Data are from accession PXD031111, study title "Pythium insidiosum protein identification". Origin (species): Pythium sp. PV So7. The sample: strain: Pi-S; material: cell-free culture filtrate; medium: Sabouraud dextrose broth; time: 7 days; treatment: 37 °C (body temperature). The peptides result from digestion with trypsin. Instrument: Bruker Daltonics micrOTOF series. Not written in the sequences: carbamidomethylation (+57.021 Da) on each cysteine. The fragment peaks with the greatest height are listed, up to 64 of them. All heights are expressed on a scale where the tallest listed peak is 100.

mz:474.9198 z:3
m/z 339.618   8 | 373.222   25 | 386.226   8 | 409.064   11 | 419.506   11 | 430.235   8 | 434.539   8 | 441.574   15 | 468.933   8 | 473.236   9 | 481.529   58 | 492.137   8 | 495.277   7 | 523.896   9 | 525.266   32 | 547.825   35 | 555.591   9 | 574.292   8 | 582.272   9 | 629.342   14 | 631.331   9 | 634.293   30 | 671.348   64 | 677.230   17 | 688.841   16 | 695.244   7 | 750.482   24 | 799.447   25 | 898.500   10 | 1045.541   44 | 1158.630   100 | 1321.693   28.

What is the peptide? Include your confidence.
TYIM[+15.9949]VKPDGVQR
Conf.: 99%

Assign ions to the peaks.
y5	574.292
y6 +P	671.348
y7 +K	799.447
y8 +V	898.500
y9 +M[+15.9949]	1045.541
y10 +I	1158.630
y11 +Y	1321.693

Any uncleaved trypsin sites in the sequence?
None were missed.

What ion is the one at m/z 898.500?
The signal at m/z 898.500 corresponds to y8, namely the last 8 residues (VKPDGVQR), charge 1+.

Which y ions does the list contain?
y5, y6, y7, y8, y9, y10 and y11.

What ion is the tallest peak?
mz=1158.630; ion=y10; description=the last 10 residues (IMVKPDGVQR), charge 1+